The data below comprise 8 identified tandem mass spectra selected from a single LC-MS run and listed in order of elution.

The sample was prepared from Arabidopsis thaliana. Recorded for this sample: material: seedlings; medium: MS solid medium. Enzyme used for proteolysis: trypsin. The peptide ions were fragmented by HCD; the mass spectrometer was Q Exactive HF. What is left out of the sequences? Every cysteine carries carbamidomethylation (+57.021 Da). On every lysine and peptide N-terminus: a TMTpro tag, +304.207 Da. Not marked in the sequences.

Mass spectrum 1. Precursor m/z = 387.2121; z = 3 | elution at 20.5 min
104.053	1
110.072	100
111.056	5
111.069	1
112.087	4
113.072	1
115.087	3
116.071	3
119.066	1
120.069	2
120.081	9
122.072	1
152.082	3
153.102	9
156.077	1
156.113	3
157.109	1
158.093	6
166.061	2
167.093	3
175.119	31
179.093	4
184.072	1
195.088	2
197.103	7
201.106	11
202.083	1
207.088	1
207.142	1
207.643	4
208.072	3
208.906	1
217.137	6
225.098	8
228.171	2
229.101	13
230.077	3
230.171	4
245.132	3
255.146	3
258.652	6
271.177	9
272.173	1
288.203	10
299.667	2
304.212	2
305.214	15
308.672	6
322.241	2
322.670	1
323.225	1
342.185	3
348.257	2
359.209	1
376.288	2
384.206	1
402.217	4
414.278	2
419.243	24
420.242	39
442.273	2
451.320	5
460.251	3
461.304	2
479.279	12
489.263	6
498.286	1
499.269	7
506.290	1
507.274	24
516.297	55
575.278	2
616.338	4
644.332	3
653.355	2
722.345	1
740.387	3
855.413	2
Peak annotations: 110.072 imm H, 516.297 y4, 420.242 b1, 175.119 y1, 419.243 y3, 507.274 b2, 305.214 intact tag, 229.101 int(PM), 479.279 a2, 201.106 int(PM-CO), 288.203 y2, 271.177 y2-NH3, 225.098 int(SH), 499.269 y4-NH3, 197.103 int(SH-CO), 158.093 y1-NH3, 258.652 y4 2+, 217.137 int(ML-CO), 489.263 b2-H2O, 402.217 y3-NH3, 616.338 a3, 112.087 imm R-NH3, 342.185 int(PML), 245.132 int(ML), 740.387 y6, 644.332 b3, 653.355 y5, 157.109 y1-H2O, 322.670 b3 2+, 498.286 y4-H2O, 207.088 int(SH-H2O), 104.053 imm M
Likeliest peptide: DSHPMLR - very high
Mass error: +0.4 ppm; Bond coverage: 6 of 6; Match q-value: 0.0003; Taxon: Arabidopsis thaliana; Observed mass: 1158.614 Da

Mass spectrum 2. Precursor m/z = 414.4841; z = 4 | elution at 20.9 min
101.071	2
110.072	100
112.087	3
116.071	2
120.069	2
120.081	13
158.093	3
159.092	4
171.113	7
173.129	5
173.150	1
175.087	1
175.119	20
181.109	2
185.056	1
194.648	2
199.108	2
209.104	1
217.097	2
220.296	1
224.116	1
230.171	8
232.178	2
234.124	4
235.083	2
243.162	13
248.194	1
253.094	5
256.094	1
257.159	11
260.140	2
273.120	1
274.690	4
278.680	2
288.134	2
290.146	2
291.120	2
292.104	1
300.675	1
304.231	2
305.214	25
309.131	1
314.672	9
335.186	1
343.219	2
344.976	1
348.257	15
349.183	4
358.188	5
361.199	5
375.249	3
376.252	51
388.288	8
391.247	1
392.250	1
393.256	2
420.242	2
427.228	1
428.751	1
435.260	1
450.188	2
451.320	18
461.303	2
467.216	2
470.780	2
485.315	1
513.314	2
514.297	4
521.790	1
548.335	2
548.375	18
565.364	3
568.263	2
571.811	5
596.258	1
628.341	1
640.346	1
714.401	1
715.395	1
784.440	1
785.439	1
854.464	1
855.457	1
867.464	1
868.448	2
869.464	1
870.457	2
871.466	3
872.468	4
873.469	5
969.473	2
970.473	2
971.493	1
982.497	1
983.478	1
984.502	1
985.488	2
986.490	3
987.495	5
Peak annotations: 110.072 imm H, 376.252 b1, 305.214 intact tag, 175.119 y1, 348.257 a1, 120.081 imm F, 257.159 b2 2+, 314.672 b3 2+, 571.811 y7 2+, 253.094 int(HD), 358.188 b4 2+, 514.297 y6 2+, 349.183 b4-H2O 2+, 158.093 y1-NH3, 112.087 imm R-NH3, 548.335 int(KD), 290.146 y2, 470.780 y5 2+, 513.314 b2, 435.260 y4 2+, 485.315 a2, 273.120 y2-NH3, 640.346 y8 2+, 628.341 b3, 427.228 y8 3+
Likeliest peptide: AHDSAFKDR - very high
Mass error: -0.7 ppm; Bond coverage: 7 of 8; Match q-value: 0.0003; Observed mass: 1653.907 Da

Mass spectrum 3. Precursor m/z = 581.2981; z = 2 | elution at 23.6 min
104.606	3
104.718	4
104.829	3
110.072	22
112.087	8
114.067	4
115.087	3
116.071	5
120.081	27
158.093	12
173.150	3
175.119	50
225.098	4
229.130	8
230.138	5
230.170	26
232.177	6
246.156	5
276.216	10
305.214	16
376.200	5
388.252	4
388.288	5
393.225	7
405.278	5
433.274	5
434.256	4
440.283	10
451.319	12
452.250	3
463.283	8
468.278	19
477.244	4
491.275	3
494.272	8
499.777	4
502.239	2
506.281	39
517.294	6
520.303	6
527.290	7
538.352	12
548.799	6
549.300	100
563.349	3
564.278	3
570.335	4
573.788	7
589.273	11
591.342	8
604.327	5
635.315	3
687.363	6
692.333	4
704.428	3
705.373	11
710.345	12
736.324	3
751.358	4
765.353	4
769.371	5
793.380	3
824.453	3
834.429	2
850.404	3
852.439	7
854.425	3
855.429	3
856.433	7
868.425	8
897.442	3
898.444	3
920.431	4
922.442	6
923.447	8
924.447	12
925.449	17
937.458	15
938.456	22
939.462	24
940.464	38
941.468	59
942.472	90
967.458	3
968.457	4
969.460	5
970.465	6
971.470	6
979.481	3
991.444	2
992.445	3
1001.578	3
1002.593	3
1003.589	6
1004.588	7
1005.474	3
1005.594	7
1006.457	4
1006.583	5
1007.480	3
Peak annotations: 549.300 prec-CH4SO 2+, 175.119 y1, 120.081 imm F, 305.214 intact tag, 158.093 y1-NH3, 710.345 y6, 705.373 b4-CH4SO, 494.272 y4, 229.130 y2-NH3, 112.087 imm R-NH3, 393.225 y3, 852.439 b5-CH4SO, 517.294 b2-CH4SO, 971.470 b6-H2O 13C2, 970.465 b6-H2O 13C, 604.327 b3-CH4SO, 969.460 b6-H2O, 376.200 y3-NH3, 769.371 b4, 246.156 y2, 477.244 y4-NH3, 751.358 b4-H2O, 692.333 y6-H2O, 452.250 b1, 564.278 y5-NH3
Likeliest peptide: M(ox)ESTFAR - very high
Mass error: -0.3 ppm; Bond coverage: 5 of 6; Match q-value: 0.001; Observed mass: 1160.582 Da

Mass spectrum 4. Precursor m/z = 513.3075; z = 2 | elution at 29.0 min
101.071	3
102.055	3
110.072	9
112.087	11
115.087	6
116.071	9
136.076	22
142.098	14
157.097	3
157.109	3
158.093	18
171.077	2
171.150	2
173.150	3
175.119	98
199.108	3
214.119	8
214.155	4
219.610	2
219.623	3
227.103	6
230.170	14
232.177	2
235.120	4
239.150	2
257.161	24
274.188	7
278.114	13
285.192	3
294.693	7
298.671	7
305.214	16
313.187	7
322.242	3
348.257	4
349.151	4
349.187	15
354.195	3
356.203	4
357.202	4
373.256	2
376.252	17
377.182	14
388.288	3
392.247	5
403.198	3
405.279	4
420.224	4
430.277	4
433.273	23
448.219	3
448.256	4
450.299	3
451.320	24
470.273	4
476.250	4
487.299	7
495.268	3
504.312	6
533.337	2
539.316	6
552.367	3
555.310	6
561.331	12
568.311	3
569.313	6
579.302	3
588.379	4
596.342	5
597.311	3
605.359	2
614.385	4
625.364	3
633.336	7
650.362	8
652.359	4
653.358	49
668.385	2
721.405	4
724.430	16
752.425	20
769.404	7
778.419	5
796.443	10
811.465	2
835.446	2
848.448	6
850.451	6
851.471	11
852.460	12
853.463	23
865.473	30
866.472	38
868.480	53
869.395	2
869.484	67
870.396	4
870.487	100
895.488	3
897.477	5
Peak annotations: 175.119 y1, 653.358 b4, 257.161 y2-NH3, 136.076 imm Y, 752.425 b5, 158.093 y1-NH3, 376.252 b1, 724.430 a5, 305.214 intact tag, 377.182 int(YGGV), 278.114 int(YGG), 112.087 imm R-NH3, 650.362 y6, 214.119 int(GGV), 487.299 y5, 633.336 y6-NH3, 274.188 y2, 313.187 int(GGVV), 539.316 b2, 596.342 b3, 348.257 a1, 470.273 y5-NH3, 430.277 y4, 157.109 y1-H2O, 625.364 a4, 373.256 y3
Likeliest peptide: AYGGVVR - very high
Mass error: +1.4 ppm; Bond coverage: 6 of 6; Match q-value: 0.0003; Observed mass: 1024.600 Da

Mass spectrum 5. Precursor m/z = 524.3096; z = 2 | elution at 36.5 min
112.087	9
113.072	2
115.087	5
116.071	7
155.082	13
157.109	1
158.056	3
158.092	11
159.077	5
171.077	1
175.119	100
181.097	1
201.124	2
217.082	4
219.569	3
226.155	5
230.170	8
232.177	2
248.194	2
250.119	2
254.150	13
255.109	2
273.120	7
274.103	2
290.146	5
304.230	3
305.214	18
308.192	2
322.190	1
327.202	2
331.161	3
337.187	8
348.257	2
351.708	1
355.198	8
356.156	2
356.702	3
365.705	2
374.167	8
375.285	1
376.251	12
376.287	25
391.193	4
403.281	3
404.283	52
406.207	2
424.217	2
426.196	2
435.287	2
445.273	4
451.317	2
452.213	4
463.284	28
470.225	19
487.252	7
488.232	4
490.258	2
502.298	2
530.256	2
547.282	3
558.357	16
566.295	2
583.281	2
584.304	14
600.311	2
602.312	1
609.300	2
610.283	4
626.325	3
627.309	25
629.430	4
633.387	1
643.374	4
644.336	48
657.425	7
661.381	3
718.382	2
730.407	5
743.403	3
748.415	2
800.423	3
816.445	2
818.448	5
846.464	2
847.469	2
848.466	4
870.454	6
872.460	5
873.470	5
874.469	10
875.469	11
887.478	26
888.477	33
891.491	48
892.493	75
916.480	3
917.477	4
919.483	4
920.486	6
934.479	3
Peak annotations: 175.119 y1, 404.283 b1, 644.336 y6, 376.287 a1, 627.309 y6-NH3, 470.225 int(PGVTD), 305.214 intact tag, 558.357 b3, 254.150 int(PGV), 158.092 y1-NH3, 112.087 imm R-NH3, 355.198 int(PGVT), 374.167 y3-NH3, 657.425 b4, 273.120 y2-NH3, 290.146 y2, 629.430 a4, 391.193 y3, 626.325 y6-H2O, 547.282 y5, 530.256 y5-NH3, 490.258 y4, 157.109 y1-H2O
Likeliest peptide: VPGVTDR - very high
Mass error: +0.1 ppm; Bond coverage: 6 of 6; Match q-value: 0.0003; Observed mass: 1046.605 Da

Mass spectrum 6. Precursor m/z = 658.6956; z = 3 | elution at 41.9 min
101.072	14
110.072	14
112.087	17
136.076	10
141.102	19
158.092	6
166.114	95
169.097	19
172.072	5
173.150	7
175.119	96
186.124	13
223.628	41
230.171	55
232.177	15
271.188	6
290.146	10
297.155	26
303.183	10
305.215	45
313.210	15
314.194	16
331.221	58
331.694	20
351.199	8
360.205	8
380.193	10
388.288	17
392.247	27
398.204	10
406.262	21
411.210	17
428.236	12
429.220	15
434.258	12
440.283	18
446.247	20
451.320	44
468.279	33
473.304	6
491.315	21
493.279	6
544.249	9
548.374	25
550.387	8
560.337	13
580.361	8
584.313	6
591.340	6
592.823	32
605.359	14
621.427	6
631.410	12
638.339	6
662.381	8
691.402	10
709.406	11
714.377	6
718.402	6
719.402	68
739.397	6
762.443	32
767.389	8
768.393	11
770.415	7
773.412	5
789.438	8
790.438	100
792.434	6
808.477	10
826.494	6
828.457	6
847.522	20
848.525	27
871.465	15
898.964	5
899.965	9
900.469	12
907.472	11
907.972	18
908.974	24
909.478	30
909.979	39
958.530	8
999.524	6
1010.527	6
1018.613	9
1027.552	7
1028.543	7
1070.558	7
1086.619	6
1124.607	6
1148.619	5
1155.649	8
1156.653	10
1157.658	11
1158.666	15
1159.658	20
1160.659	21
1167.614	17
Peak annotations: 790.438 b6, 175.119 y1, 166.114 y2 2+, 719.402 b5, 331.221 y2, 305.215 intact tag, 223.628 y3 2+, 762.443 a6, 592.823 y10 2+, 392.247 b1, 297.155 int(PAQ), 491.315 b2, 446.247 y3, 169.097 int(AP), 141.102 int(AP-CO), 112.087 imm R-NH3, 1167.614 y10-NH3, 314.194 y2-NH3, 313.210 y2-H2O, 871.465 y7-NH3, 429.220 y3-NH3, 101.072 imm Q, 605.359 b3, 428.236 y3-H2O, 398.204 int(PAQT), 691.402 a5, 544.249 y4-NH3, 662.381 b4, 958.530 b8, 1070.558 y9-NH3, 770.415 y6-NH3, 584.313 y10-NH3 2+, 999.524 y8-NH3, 158.092 y1-NH3, 473.304 b2-H2O, 773.412 b6-NH3, 172.072 int(NG)
Likeliest peptide: SVNGGAPAQTILDDRR - very high
Mass error: +1.8 ppm; Bond coverage: 10 of 15; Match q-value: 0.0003; Taxon: Arabidopsis thaliana; Observed mass: 1973.065 Da

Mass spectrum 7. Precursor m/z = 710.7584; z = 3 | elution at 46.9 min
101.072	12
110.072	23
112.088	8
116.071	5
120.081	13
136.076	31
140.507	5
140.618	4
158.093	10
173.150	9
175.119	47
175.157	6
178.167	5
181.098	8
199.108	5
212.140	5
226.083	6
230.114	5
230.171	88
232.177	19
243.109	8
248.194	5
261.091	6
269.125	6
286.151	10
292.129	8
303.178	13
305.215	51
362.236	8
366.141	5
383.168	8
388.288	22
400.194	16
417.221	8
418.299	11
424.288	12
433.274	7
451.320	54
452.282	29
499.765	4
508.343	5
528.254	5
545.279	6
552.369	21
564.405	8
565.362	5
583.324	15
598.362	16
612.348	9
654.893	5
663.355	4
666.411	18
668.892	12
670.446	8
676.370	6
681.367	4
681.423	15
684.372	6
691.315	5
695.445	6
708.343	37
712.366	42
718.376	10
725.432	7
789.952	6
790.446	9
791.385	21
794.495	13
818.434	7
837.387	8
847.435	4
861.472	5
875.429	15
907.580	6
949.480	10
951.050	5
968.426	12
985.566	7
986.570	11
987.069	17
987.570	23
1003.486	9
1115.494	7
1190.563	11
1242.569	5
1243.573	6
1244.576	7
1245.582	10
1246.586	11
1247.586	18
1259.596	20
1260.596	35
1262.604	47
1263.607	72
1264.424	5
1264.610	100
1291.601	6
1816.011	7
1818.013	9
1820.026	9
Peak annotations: 451.320 y1, 305.215 intact tag, 791.385 b5, 552.369 y2, 794.495 y4, 668.892 b7 2+, 612.348 b6 2+, 670.446 y6 2+, 362.236 b1, 725.432 b8 2+, 433.274 b2, 907.580 y5, 789.952 b9 2+
Likeliest peptide: GANEDKLIETK - high
Mass error: +0.9 ppm; Bond coverage: 8 of 10; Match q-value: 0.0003; Observed mass: 2129.253 Da

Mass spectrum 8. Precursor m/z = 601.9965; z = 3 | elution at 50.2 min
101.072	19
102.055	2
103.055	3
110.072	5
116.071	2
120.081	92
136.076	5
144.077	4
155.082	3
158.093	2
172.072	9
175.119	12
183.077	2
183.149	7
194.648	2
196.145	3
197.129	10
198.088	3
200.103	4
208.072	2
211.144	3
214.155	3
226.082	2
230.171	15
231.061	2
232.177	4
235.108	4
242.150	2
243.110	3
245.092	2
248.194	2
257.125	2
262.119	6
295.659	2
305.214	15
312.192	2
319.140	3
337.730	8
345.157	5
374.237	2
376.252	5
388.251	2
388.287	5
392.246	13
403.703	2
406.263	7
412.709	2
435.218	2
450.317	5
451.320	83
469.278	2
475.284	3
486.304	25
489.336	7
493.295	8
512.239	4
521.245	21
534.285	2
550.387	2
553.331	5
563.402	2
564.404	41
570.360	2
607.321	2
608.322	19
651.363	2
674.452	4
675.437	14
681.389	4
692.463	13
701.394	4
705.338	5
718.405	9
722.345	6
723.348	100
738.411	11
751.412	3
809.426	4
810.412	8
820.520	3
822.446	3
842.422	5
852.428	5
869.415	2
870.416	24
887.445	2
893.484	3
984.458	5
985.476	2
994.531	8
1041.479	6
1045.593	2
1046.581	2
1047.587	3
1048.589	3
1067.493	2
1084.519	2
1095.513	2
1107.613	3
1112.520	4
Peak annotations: 723.348 b4, 120.081 imm F, 451.320 y1, 564.404 y2, 870.416 b5, 608.322 b3, 101.072 imm Q, 305.214 intact tag, 675.437 y3-NH3, 392.246 b1, 692.463 y3, 172.072 int(NG), 493.295 b2, 1041.479 b7, 262.119 int(FN), 984.458 b6, 842.422 a5, 705.338 b4-H2O, 144.077 int(NG-CO), 674.452 y3-H2O, 1112.520 b8, 200.103 int(AQ), 214.155 int(QL-CO), 475.284 b2-H2O, 243.110 int(NGA), 319.140 int(FNG), 820.520 y5, 257.125 int(GAQ), 1084.519 a8, 242.150 int(QL), 231.061 int(DD)
Likeliest peptide: STDDFNGAQLK - very high
Mass error: +0.9 ppm; Bond coverage: 10 of 10; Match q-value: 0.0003; Observed mass: 1802.968 Da